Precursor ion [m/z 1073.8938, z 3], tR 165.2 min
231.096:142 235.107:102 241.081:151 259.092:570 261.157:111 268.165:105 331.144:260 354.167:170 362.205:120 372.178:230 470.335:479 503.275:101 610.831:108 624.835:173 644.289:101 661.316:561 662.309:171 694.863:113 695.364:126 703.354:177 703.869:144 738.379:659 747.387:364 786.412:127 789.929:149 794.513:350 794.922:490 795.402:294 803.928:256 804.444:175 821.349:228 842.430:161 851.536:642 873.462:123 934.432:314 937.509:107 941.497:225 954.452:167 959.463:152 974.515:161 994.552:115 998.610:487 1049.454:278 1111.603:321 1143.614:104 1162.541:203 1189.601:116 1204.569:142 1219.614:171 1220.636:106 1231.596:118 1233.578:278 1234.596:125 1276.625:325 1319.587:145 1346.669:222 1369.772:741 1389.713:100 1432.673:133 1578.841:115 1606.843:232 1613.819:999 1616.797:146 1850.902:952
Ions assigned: y2+ +NK = 261.157; y3+ +T = 362.205; y6+ +PSD = 661.316; y7+ +C(+57.02) = 821.349; y8+ +L = 934.432; y9+ +D = 1049.454; y10+ +L = 1162.541; y11+ +A = 1233.578; y12+ +L = 1346.669; y15+ +PGI = 1613.819; b7+ = 842.430; b8+ +V = 941.497; b10+ +GL = 1111.603; b11++ +H = 624.835; b13++ +SA = 703.869; b14++ +S = 747.387; b15+ +I = 1606.843; b15++ = 803.928; b18++ +PGI = 937.509; b22++ = 1143.614; y6-NH3+ = 644.289; b13-NH3+ = 1389.713; b13-H2O++ = 694.863; b13-NH3++ = 695.364; b14-H2O++ = 738.379; b15-H2O++ = 794.922; internal IPG = 268.165
Best match: YRQVASHVGLHSASIPGILALDLC(+57.02)PSDTNK (prob. 0.99)
Species: Homo sapiens
Stretches of unproven order: Y1-H7, G9-L10, S12-A13, P16-I18, P25-D27, N29-K30

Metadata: Taxonomy: Homo sapiens. Sample conditions: material: cell line; strain: OVCAR5. Enzyme used for proteolysis: trypsin. Note that fragmentation was by HCD.